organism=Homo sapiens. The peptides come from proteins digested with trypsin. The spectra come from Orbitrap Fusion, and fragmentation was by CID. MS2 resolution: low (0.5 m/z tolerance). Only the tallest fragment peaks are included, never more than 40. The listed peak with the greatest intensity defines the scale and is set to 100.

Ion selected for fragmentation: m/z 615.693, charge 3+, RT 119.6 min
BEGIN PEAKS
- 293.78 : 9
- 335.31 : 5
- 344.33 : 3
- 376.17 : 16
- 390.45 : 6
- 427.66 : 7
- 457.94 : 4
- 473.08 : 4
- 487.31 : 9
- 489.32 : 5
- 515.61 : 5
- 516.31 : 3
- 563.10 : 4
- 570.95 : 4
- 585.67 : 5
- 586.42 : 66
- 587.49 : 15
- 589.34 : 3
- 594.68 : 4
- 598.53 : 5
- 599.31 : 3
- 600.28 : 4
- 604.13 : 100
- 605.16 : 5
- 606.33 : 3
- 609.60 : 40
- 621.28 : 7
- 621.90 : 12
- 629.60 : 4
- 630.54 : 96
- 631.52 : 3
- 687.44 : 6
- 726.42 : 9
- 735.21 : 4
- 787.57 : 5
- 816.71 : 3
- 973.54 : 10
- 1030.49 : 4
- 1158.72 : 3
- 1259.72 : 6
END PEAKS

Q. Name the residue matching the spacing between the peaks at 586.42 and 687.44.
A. Subtraction gives 101.02, which matches the residue mass of threonine (T) (101.05).

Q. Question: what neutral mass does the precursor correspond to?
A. 1844.057 Da = 3 × (m/z − 1.00728).

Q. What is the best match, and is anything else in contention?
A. [TMT6plex]-VLSNSGWGQTPIK[TMT6plex] [confident, 99%]

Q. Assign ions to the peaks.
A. 376.17 is y1, 489.32 is y2, 586.42 is y3, 293.78 is y3²⁺, 687.44 is y4, 344.33 is y4²⁺, 787.57 is b6, 973.54 is b7, 487.31 is b7²⁺, 1030.49 is b8, 1158.72 is b9, 1259.72 is b10, 630.54 is b10²⁺, 570.95 is b9-H2O²⁺, 726.42 is b12-H2O²⁺, 609.60 is p-H2O³⁺, 587.49 is y3 13C

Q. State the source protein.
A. Trinucleotide repeat-containing gene 6A protein (TNRC6A, Q8NDV7), residues 717 to 729.

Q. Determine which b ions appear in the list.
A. b6, b7, b8, b9 and b10.

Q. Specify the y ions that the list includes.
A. y1, y2, y3 and y4.

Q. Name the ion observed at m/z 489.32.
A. The ion y2 gives the peak at m/z 489.32; it corresponds to the last 2 residues (IK), charge 1+.